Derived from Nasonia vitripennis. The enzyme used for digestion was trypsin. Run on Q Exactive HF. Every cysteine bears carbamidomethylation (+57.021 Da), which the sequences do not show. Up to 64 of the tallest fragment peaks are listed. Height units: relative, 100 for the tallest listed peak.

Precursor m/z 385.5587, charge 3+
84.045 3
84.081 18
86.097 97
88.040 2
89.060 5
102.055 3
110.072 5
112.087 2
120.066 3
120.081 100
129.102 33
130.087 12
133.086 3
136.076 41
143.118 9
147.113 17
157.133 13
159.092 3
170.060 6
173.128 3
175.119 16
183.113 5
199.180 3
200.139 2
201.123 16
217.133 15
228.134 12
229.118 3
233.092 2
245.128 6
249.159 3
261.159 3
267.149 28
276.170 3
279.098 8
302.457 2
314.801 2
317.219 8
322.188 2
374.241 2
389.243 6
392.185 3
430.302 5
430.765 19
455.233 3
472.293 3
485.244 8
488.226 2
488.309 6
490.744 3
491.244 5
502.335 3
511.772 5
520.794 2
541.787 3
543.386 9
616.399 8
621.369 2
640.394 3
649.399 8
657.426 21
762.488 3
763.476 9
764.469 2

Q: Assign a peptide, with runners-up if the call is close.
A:
#1 FFPFKVIEK (very high, 99%)

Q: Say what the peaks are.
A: 84.045 = imm. E-H2O, 84.081 = imm. K-NH3, 86.097 = imm. L/I, 102.055 = imm. E, 120.081 = imm. F, 129.102 = y1-H2O+, 130.087 = y1-NH3+, 147.113 = y1+, 217.133 = FP-CO internal, 245.128 = FP internal, 267.149 = a2+, 276.170 = FK internal, 389.243 = y3+, 430.765 = y7++, 472.293 = PFKV internal, 488.309 = y4+, 616.399 = y5+, 763.476 = y6+
Probable second peptide in the scan: LYDIFKLNK (3+), giving 374.241 = y3+, 392.185 = b3+, 502.335 = y4+, 649.399 = y5+, 762.488 = y6+